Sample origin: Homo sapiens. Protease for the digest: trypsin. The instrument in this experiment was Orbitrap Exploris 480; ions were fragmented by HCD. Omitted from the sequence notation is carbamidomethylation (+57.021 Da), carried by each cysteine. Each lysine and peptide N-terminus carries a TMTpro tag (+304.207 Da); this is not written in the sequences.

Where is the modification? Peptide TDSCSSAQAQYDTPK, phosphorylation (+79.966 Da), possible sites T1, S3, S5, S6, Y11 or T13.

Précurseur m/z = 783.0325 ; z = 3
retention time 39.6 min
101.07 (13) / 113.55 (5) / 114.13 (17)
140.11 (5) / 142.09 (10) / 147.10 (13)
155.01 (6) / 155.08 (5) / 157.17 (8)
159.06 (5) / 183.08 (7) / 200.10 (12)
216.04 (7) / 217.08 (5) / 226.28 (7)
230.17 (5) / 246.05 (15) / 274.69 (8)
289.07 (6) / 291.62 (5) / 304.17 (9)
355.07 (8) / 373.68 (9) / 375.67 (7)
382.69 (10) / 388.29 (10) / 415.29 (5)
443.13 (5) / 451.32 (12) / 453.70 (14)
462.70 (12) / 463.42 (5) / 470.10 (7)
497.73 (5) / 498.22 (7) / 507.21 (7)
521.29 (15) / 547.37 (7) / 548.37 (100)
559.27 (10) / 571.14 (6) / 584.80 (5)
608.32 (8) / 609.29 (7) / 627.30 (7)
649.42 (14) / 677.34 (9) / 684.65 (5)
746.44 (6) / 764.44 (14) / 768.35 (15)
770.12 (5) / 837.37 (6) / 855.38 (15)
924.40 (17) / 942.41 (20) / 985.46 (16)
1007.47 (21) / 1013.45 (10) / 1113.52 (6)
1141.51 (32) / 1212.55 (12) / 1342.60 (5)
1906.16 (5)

Placement on Y11 fits y3 at 649.42 and y4 at 764.44; placement on T13 does not. The signal assigned to b6 at 942.41, y5 at 1007.47 and b8 at 1141.51 is compatible with Y11 and not with S6. The site that agrees with b6 at 942.41, y5 at 1007.47 and b8 at 1141.51 is Y11 and not S5. Result: site Y11, TDSCSSAQAQY(+79.97)DTPK.

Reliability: 0.99
Marked peaks:
ion	m/z
y1	451.32
y2	548.37
y2^2+	274.69
y3	649.42
y4	764.44
y5	1007.47
b2	521.29
b3	608.32
b4	768.35
b5	855.38
b6	942.41
b7	1013.45
b8	1141.51
b9	1212.55
y4-H2O	746.44
y6-H2O^2+	559.27
b5-H2O	837.37
b6-H2O	924.40
a7	985.46
a8	1113.52
int AQ	200.10
int DT	217.08
int AQY(+79.97)	443.13
Q immonium	101.07
Y(ph) immonium	216.04